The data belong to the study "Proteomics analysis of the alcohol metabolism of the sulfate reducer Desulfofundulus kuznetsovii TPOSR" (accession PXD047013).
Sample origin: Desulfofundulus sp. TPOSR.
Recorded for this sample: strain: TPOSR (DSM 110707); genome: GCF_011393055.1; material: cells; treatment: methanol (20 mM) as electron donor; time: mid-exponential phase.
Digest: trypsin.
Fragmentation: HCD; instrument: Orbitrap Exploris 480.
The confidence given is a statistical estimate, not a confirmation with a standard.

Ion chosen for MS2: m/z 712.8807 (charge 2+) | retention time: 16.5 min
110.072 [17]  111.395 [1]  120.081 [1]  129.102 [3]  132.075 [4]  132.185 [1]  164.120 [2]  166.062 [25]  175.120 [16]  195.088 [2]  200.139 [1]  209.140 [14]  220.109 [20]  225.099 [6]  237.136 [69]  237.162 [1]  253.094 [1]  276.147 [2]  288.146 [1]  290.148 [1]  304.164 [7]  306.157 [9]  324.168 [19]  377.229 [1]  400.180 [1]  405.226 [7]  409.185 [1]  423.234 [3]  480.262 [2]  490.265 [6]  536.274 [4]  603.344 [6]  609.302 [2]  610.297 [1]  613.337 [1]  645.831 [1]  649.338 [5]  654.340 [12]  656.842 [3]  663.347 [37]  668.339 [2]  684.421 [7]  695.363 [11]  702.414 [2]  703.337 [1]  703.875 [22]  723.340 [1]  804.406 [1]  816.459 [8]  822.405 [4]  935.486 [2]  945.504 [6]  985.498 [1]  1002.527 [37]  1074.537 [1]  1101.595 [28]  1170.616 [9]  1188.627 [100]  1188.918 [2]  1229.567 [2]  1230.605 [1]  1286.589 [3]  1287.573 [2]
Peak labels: 110.072 = immonium H, 175.120 = y1, 209.140 = a2, 225.099 = HS internal, 237.136 = b2, 290.148 = y2, 306.157 = b3-18, 324.168 = b3, 405.226 = b4-18, 423.234 = b4, 480.262 = b5, 490.265 = y4, 603.344 = y5, 609.302 = b6, 654.340 = y12-18^2, 663.347 = y12^2, 702.414 = y6, 703.875 = precursor-18^2, 723.340 = b7, 804.406 = b8-18, 816.459 = y7, 822.405 = b8, 945.504 = y8, 985.498 = y9-17, 1002.527 = y9, 1101.595 = y10, 1170.616 = y11-18, 1188.627 = y11
Top hit: VHSVGENVITVDR
Posterior probability: 99%
Formula: C60H101N19O21
Calculated monoisotopic mass: 1423.7419 Da
Mass error: +3.4 ppm
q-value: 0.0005
From protein: Uncharacterized protein YrrD, contains PRC-barrel domain (SAMN02745219_00764, A0A1M6CUK1)
Residues: 58-70
Measured neutral mass: 1423.747 Da